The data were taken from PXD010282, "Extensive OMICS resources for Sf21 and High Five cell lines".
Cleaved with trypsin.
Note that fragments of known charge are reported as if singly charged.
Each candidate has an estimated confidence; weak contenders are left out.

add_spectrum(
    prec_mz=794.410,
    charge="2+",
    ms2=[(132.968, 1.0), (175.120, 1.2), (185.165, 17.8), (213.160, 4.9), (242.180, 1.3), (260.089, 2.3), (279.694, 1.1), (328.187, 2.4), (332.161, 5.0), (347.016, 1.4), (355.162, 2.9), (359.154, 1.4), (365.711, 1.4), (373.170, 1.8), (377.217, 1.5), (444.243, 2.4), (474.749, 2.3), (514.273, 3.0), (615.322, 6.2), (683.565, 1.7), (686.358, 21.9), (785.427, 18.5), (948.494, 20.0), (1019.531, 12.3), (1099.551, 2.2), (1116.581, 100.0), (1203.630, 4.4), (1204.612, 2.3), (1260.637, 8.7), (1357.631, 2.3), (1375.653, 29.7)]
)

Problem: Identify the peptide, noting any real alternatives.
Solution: LVDGSPAYVATHTTR (confidence 99%)

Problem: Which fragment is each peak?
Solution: 175.12 -> y1, 377.22 -> y3, 514.27 -> y4, 615.32 -> y5, 686.36 -> y6, 785.43 -> y7, 948.49 -> y8, 474.75 -> y8(2+), 1019.53 -> y9, 1116.58 -> y10, 1260.64 -> y12, 1375.65 -> y13, 213.16 -> b2, 328.19 -> b3, 1099.55 -> y10-NH3, 185.17 -> a2, 260.09 -> int. DGS, 332.16 -> int. PAY, 359.15 -> int. VDGS

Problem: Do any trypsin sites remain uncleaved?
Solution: No.

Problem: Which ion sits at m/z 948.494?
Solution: The ion y8 gives the peak at m/z 948.494; it corresponds to the last 8 residues (YVATHTTR), charge 1+.

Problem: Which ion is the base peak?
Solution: The ion at m/z 1116.581 is y10, corresponding to the last 10 residues (PAYVATHTTR), charge 1+.